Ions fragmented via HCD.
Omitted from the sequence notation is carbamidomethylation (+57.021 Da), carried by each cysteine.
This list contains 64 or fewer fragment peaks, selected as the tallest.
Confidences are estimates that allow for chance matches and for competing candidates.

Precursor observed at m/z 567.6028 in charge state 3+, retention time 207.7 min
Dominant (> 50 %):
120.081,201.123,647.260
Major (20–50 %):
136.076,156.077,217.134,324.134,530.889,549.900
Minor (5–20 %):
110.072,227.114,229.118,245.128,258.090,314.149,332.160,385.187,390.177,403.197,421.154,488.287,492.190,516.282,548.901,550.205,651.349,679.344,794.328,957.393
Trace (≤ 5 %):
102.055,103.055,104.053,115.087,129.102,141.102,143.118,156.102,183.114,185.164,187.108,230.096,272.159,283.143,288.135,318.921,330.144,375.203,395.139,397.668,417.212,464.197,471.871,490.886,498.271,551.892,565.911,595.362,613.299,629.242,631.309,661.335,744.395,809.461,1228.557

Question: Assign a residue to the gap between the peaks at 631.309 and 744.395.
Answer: The difference is 113.086, which corresponds to leucine or isoleucine (L/I), residue mass 113.084.

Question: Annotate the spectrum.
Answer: 110.07: immonium H; 120.08: immonium F; 136.08: immonium Y; 156.08: y1; 201.12: a2; 217.13: PF-CO internal; 227.11: y2; 229.12: b2; 230.10: PC-CO internal; 245.13: PF internal; 258.09: PC internal; 272.16: SAI internal; 314.15: PFS-H2O internal; 324.13: y5(2+); 332.16: PFS internal; 390.18: y3; 395.14: CYA internal; 397.67: y6(2+); 403.20: PFSA internal; 421.15: PCY internal; 492.19: PCYA internal; 516.28: PFSAI internal; 550.21: y4; 613.30: b6-H2O; 631.31: b6; 647.26: y5; 679.34: PFSAIY internal; 744.40: b7; 794.33: y6; 957.39: y7

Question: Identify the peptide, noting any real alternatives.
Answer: DIPFSAIYFPCYAH
ID confidence: 99%
Runners-up: -

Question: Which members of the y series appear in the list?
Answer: y1, y2, y3, y4, y5, y6 and y7.

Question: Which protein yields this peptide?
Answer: Electrogenic aspartate/glutamate antiporter SLC25A13, mitochondrial (SLC25A13, Q9UJS0), residues 493 to 506.

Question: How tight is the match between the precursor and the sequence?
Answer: Theoretical m/z 567.5974; mass error +9.5 ppm.

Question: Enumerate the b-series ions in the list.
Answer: b2, b6 and b7.